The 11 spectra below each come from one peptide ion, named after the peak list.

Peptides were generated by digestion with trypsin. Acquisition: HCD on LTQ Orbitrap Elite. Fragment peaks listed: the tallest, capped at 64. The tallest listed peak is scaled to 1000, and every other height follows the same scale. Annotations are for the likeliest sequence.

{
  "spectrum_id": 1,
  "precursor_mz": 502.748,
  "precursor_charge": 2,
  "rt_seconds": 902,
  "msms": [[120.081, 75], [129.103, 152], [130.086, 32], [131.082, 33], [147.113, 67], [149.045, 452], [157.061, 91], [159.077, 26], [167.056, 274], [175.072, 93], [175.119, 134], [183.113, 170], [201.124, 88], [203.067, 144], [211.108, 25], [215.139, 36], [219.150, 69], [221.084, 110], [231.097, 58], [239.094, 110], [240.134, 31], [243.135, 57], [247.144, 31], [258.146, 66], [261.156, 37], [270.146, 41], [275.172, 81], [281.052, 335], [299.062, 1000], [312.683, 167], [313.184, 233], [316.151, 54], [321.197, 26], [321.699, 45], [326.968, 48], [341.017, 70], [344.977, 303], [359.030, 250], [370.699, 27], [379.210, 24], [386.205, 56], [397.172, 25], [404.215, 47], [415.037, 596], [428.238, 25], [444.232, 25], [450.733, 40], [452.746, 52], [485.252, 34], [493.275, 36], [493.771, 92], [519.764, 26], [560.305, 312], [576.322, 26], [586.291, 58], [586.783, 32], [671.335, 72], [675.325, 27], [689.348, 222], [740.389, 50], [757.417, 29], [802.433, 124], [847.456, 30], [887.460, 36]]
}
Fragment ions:
y1+ 147.113
y2+ 275.172
y3+ 404.215
y5+ 560.305
y6+ 689.348
y7+ 802.433
b2+ 203.067
b3+ 316.151
y1-H2O+ 129.103
y1-NH3+ 130.086
y2-NH3+ 258.146
y3-H2O+ 386.205
y6-H2O+ 671.335
a2+ 175.072
Peptide: SDLEGVEQK (0.99)

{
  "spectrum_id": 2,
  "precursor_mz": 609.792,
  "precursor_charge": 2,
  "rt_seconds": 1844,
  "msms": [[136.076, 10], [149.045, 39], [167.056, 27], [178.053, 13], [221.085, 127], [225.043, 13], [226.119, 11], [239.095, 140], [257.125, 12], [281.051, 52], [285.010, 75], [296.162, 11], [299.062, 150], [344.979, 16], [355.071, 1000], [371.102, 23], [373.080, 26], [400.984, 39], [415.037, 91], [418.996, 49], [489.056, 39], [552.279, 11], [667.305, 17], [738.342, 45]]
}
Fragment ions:
y6+ 738.342
b3+ 296.162
b6+ 552.279
b7+ 667.305
Y immonium 136.076
Peptide: (-17.03)-QIAGQADDYVR (0.90)

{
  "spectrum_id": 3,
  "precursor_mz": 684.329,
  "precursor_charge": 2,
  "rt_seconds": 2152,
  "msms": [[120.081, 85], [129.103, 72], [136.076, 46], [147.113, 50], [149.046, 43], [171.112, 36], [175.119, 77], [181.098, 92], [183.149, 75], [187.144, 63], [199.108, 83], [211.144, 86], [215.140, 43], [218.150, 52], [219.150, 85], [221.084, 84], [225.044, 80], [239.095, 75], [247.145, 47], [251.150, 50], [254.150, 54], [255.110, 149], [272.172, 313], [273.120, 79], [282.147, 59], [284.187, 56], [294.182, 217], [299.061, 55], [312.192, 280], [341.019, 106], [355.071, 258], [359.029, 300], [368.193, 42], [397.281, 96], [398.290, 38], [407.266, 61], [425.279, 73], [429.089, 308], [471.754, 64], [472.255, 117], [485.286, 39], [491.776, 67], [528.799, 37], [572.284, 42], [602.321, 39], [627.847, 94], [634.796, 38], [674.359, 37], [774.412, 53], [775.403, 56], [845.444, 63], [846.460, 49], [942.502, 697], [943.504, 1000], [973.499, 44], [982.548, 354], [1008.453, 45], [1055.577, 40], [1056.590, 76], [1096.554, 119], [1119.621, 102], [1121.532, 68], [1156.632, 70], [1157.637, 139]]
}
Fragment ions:
y1+ 147.113
y2+ 294.182
y8+ 1008.453
y9+ 1121.532
b2+ 247.145
y1-H2O+ 129.103
a2+ 219.150
F immonium 120.081
Y immonium 136.076
Peptide: VFLDDHSYPFK (0.90)

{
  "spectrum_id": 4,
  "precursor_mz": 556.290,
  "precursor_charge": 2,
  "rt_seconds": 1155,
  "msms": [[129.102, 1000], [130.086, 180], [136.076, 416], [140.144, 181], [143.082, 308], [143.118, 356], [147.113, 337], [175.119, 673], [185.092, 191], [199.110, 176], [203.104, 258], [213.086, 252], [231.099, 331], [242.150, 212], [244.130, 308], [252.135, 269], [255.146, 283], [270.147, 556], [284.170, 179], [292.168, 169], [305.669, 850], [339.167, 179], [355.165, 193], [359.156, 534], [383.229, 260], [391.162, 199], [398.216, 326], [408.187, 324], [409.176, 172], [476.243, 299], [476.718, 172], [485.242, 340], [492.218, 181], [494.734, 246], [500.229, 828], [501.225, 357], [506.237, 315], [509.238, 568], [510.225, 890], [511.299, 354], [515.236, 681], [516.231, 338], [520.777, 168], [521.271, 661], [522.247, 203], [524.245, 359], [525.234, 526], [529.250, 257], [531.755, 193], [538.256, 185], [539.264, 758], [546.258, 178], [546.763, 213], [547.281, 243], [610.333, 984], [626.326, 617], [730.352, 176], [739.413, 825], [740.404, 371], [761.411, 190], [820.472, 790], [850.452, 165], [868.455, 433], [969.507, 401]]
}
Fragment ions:
y1+ 147.113
y2+ 284.170
y4+ 398.216
y5+ 511.299
y6+ 626.326
y7+ 739.413
y8+ 868.455
y9+ 969.507
y10++ 520.777
b2+ 143.082
b3+ 244.130
y1-H2O+ 129.102
y1-NH3+ 130.086
y8-H2O+ 850.452
y9-H2O++ 476.243
b4-H2O+ 355.165
precursor-H2O++ 547.281
Peptide: AATELDIGGHK (0.99)

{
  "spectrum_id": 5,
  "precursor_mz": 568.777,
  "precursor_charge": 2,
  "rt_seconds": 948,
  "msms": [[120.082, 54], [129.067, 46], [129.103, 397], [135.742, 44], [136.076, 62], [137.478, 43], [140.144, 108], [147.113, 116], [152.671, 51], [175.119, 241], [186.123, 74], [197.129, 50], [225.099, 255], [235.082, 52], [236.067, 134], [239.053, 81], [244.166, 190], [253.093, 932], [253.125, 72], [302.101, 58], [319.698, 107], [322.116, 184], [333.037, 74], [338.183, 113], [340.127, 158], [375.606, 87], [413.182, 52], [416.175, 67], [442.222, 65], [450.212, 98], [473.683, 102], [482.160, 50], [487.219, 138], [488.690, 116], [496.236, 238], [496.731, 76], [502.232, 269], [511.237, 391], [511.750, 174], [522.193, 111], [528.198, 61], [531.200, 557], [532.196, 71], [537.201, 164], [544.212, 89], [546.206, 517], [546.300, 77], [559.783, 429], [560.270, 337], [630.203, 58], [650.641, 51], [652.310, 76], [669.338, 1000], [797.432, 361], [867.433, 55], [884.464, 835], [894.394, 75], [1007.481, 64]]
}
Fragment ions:
y1+ 175.119
y2+ 338.183
y5+ 669.338
y6+ 797.432
y7+ 884.464
b2+ 253.093
b3+ 340.127
b6+ 652.310
y7-NH3+ 867.433
b2-H2O+ 235.082
b3-H2O+ 322.116
b4-H2O+ 450.212
a2+ 225.099
precursor-NH3++ 560.270
F immonium 120.082
Y immonium 136.076
Peptide: DHSKPSFYR (0.99)

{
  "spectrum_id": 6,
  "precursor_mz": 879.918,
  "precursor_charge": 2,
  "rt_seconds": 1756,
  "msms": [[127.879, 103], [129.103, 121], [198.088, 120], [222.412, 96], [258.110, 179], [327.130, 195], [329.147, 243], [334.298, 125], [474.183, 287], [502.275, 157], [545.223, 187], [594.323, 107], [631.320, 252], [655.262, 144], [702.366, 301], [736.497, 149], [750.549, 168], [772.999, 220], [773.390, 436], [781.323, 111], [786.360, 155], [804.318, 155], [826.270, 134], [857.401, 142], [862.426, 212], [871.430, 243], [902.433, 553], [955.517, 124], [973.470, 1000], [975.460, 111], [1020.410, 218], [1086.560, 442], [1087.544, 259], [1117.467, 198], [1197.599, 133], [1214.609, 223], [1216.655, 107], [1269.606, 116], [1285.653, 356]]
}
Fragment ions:
y4+ 502.275
y5+ 631.320
y6+ 702.366
y7+ 773.390
y8+ 902.433
y9+ 973.470
y10+ 1086.560
y11+ 1214.609
y12+ 1285.653
b4+ 474.183
b5+ 545.223
b7+ 786.360
b8+ 857.401
y11-NH3+ 1197.599
b3-H2O+ 327.130
b6-H2O+ 655.262
QE internal 258.110
QEA internal 329.147
Peptide: DTQEAQLAEAAEQAQR (0.99)

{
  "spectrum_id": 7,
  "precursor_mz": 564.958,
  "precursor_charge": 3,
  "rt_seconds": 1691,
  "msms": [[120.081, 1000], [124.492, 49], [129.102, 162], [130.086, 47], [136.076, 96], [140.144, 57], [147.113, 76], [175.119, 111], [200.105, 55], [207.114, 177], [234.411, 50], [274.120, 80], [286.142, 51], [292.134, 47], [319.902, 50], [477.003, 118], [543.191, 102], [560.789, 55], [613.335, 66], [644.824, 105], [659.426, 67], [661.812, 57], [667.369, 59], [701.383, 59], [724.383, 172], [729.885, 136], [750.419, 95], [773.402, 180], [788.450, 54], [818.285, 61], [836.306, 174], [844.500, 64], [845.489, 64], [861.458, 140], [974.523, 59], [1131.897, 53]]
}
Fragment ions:
y1+ 175.119
y5+ 667.369
y6+ 724.383
y7+ 861.458
y8+ 974.523
y11++ 644.824
y12++ 701.383
y13++ 729.885
y14++ 773.402
b3+ 292.134
b3-H2O+ 274.120
a2+ 207.114
F immonium 120.081
Peptide: FSGLENALHGHNQLR (0.99)

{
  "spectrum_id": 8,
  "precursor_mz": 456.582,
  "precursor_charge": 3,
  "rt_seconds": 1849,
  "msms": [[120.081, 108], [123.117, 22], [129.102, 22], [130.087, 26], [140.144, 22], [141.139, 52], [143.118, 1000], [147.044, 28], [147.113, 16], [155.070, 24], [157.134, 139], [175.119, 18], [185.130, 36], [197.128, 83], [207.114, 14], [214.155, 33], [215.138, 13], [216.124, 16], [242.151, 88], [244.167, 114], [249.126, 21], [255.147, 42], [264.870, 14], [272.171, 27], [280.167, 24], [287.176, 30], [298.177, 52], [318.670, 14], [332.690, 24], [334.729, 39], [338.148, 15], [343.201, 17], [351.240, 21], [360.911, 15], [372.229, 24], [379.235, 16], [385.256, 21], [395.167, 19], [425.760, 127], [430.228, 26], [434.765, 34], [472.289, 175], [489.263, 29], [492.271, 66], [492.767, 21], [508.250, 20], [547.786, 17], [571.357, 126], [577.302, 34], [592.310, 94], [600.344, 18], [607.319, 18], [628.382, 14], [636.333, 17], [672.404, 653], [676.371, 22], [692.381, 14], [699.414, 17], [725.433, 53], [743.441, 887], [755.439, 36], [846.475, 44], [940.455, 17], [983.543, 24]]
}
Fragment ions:
y1+ 147.113
y2+ 244.167
y4+ 430.228
y5+ 577.302
y6+ 676.371
y8+ 846.475
y9+ 983.543
y9++ 492.271
y11++ 592.310
b2+ 185.130
b7+ 692.381
y1-H2O+ 129.102
y1-NH3+ 130.087
y10-H2O++ 547.786
b10-H2O++ 489.263
a2+ 157.134
F immonium 120.081
Peptide: ALAEHGIVFGEPK (0.99)

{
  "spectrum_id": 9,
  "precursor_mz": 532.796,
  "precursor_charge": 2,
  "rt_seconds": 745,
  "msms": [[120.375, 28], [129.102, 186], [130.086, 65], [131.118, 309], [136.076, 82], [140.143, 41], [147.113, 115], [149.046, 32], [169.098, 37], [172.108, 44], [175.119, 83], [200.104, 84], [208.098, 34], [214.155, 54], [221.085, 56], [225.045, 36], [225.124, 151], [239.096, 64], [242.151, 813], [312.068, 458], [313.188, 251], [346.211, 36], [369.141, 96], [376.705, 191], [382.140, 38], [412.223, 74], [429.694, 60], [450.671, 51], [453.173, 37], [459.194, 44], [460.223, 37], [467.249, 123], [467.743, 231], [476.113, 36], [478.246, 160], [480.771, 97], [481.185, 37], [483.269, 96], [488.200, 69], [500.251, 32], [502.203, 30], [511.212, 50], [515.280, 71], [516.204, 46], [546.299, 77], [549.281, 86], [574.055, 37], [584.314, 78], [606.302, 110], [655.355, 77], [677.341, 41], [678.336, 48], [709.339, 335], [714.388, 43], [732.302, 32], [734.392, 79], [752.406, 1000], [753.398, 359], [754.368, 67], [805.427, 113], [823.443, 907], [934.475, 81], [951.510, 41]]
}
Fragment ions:
y1+ 147.113
y3+ 346.211
y4+ 483.269
y5+ 584.314
y6+ 655.355
y7+ 752.406
y7++ 376.705
y8+ 823.443
y8++ 412.223
y9+ 951.510
b2+ 242.151
b3+ 313.188
y1-H2O+ 129.102
y1-NH3+ 130.086
y7-H2O+ 734.392
y8-H2O+ 805.427
y9-NH3+ 934.475
y9-H2O++ 467.249
y9-NH3++ 467.743
b2-NH3+ 225.124
a2+ 214.155
AP internal 169.098
QA-CO internal 172.108
QA internal 200.104
PATHA internal 478.246
PATHAQ internal 606.302
Peptide: IQAPATHAQK (0.99)

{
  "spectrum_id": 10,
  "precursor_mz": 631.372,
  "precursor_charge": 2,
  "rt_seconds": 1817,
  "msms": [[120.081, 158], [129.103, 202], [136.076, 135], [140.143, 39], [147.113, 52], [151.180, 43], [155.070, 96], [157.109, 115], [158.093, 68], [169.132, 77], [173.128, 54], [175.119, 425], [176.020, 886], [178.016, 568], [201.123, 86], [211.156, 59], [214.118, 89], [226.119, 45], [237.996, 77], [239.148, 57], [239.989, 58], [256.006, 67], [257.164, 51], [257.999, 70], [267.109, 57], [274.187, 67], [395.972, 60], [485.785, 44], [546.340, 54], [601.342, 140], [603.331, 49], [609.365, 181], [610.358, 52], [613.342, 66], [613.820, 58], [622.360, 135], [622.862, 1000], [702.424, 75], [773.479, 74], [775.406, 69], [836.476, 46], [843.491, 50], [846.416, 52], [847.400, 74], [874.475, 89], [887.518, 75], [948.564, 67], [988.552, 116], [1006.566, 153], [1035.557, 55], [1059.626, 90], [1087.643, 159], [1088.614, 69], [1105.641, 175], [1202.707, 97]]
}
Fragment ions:
y1+ 175.119
y2+ 274.187
y8+ 843.491
y9+ 1006.566
y10+ 1105.641
b6+ 702.424
b7+ 773.479
b8+ 887.518
b9+ 988.552
b10+ 1087.643
y1-H2O+ 157.109
y1-NH3+ 158.093
y2-NH3+ 257.164
y10-NH3+ 1088.614
b2-NH3+ 239.148
b9-H2O++ 485.785
a10+ 1059.626
precursor-H2O++ 622.360
precursor-NH3++ 622.862
TV-CO internal 173.128
TV internal 201.123
Y immonium 136.076
Peptide: RVYGLLANTVR (0.99)

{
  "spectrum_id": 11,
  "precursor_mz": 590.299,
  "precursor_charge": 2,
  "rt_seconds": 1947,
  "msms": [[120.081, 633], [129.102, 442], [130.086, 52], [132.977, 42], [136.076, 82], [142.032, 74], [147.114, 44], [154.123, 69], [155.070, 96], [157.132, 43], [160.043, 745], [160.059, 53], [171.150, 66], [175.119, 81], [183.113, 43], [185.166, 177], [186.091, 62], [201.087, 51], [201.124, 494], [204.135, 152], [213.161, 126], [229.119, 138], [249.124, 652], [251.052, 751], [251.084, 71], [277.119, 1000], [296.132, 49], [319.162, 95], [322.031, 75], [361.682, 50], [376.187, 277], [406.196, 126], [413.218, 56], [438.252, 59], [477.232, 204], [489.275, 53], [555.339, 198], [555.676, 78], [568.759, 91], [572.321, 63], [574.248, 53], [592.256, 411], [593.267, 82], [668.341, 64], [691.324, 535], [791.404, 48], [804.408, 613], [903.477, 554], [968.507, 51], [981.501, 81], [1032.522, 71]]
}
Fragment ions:
y1+ 147.114
y2+ 204.135
y3+ 319.162
y4+ 406.196
y5+ 477.232
y6+ 592.256
y7+ 691.324
y8+ 804.408
y9+ 903.477
y10+ 1032.522
b2+ 277.119
b3+ 376.187
b4+ 489.275
y1-H2O+ 129.102
y1-NH3+ 130.086
y6-H2O+ 574.248
a2+ 249.124
VL-CO internal 185.166
EV-CO internal 201.124
VL internal 213.161
EV internal 229.119
F immonium 120.081
Peptide: FEVLVDASDGK (0.99)